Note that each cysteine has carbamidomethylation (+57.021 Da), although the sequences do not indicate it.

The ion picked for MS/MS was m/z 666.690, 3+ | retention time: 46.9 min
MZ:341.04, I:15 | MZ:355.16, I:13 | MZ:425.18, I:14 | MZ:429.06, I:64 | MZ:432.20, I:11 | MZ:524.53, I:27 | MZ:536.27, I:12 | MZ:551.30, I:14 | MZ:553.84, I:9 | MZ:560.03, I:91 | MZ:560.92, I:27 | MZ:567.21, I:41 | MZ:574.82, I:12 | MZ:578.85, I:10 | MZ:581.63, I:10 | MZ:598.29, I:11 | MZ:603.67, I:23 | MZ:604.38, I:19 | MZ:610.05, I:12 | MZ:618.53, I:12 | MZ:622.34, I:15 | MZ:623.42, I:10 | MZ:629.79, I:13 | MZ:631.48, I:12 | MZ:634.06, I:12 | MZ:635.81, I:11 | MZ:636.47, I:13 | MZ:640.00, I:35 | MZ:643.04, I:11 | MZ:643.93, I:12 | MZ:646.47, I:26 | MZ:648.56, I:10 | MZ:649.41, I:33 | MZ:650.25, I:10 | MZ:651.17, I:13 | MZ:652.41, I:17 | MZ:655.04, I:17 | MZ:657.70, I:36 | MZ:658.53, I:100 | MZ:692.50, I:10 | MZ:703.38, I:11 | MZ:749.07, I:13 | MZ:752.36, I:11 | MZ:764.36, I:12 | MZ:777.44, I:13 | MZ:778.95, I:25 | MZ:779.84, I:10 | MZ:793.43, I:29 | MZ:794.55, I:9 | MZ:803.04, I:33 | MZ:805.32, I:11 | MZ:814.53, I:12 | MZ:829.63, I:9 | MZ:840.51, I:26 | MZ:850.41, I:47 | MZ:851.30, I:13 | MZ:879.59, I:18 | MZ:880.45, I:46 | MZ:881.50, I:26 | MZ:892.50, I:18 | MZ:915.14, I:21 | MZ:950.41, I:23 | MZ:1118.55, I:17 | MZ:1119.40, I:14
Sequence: KPINPAATSPAADDFINGAK - fairly confident, 90%
PTMs: none
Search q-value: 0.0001
Observed mass: 1997.048 Da
Residues whose order the peaks leave open: K1-T8, P10-A11, A12-D13, N17-K20
Peak annotations:
MZ:341.04, I:15, ion:? | MZ:355.16, I:13, ion:? | MZ:425.18, I:14, ion:? | MZ:429.06, I:64, ion:? | MZ:432.20, I:11, ion:? | MZ:524.53, I:27, ion:? | MZ:536.27, I:12, ion:? | MZ:551.30, I:14, ion:? | MZ:553.84, I:9, ion:? | MZ:560.03, I:91, ion:y11^2 | MZ:560.92, I:27, ion:? | MZ:567.21, I:41, ion:? | MZ:574.82, I:12, ion:? | MZ:578.85, I:10, ion:? | MZ:581.63, I:10, ion:? | MZ:598.29, I:11, ion:? | MZ:603.67, I:23, ion:? | MZ:604.38, I:19, ion:b6-17 | MZ:610.05, I:12, ion:? | MZ:618.53, I:12, ion:? | MZ:622.34, I:15, ion:? | MZ:623.42, I:10, ion:? | MZ:629.79, I:13, ion:? | MZ:631.48, I:12, ion:? | MZ:634.06, I:12, ion:? | MZ:635.81, I:11, ion:? | MZ:636.47, I:13, ion:? | MZ:640.00, I:35, ion:? | MZ:643.04, I:11, ion:? | MZ:643.93, I:12, ion:? | MZ:646.47, I:26, ion:? | MZ:648.56, I:10, ion:? | MZ:649.41, I:33, ion:y6 | MZ:650.25, I:10, ion:y6+i | MZ:651.17, I:13, ion:? | MZ:652.41, I:17, ion:? | MZ:655.04, I:17, ion:? | MZ:657.70, I:36, ion:? | MZ:658.53, I:100, ion:? | MZ:692.50, I:10, ion:? | MZ:703.38, I:11, ion:? | MZ:749.07, I:13, ion:b15^2 | MZ:752.36, I:11, ion:? | MZ:764.36, I:12, ion:y7 | MZ:777.44, I:13, ion:? | MZ:778.95, I:25, ion:? | MZ:779.84, I:10, ion:? | MZ:793.43, I:29, ion:b8 | MZ:794.55, I:9, ion:b8+i | MZ:803.04, I:33, ion:? | MZ:805.32, I:11, ion:b16^2 | MZ:814.53, I:12, ion:? | MZ:829.63, I:9, ion:? | MZ:840.51, I:26, ion:? | MZ:850.41, I:47, ion:? | MZ:851.30, I:13, ion:? | MZ:879.59, I:18, ion:? | MZ:880.45, I:46, ion:b9 | MZ:881.50, I:26, ion:b9+i | MZ:892.50, I:18, ion:? | MZ:915.14, I:21, ion:? | MZ:950.41, I:23, ion:y9 | MZ:1118.55, I:17, ion:y11 | MZ:1119.40, I:14, ion:y11+i

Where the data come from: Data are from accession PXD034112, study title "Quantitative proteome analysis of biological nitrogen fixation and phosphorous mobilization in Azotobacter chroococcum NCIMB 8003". Conditions of this sample: organism: Azotobacter chroococcum; strain: NCIMB 8003; material: cells. Proteins were digested with trypsin. MS instrument: Orbitrap Fusion | fragmentation: CID. MS2 resolution: low (0.5 m/z tolerance).